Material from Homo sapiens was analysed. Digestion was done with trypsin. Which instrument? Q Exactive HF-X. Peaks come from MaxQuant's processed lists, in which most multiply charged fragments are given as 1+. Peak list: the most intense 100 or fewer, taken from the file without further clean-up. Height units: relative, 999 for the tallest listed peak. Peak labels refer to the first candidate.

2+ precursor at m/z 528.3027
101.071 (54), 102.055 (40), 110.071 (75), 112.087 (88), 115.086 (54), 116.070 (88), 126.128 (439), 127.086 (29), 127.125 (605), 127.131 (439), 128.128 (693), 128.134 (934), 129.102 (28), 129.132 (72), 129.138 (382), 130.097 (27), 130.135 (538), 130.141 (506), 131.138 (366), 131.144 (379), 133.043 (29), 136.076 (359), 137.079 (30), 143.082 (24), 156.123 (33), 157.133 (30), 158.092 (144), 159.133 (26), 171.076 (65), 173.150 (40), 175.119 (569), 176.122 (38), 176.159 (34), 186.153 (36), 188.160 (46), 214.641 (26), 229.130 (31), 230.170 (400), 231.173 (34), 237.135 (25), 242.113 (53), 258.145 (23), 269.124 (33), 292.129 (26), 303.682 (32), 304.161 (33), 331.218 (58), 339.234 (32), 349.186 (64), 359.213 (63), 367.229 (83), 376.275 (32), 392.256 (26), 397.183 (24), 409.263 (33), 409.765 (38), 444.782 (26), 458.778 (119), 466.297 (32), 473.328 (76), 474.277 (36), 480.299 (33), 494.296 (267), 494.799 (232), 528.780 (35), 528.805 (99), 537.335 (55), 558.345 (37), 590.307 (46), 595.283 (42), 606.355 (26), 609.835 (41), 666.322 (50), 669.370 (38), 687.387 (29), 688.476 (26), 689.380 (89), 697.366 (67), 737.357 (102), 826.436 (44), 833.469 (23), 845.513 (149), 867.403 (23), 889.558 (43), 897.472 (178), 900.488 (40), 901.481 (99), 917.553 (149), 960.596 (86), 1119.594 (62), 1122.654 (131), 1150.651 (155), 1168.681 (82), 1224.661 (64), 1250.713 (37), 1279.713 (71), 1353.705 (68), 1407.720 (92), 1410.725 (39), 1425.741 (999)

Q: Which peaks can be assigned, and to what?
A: y(1) at 175.119; y(5) at 590.307; y(6) at 689.380; b(1) at 367.229; b(2) at 466.297; b(3) at 537.335; b(4) at 697.366; b(4)++ at 349.186; y(1)-NH3 at 158.092; y(2)-NH3 at 229.130; a(1) at 339.234; a(4) at 669.370; imm. H at 110.071; imm. R-NH3 at 112.087; imm. C(cam) at 133.043; intact tag at 230.170; reporter at 126.128; reporter at 127.125; reporter at 127.131; reporter at 128.128; reporter at 128.134; reporter at 129.132; reporter at 129.138; reporter at 130.135; reporter at 130.141; reporter at 131.138; reporter at 131.144; y(1) iso1 at 176.122; intact tag iso1 at 231.173

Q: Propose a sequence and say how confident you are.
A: (tmt)-HVAC(cam)LAR - 95%

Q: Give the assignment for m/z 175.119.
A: m/z: 175.119 | Ion: y(1) | Description: the last residue (R), charge 1+

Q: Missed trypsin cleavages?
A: No site was missed.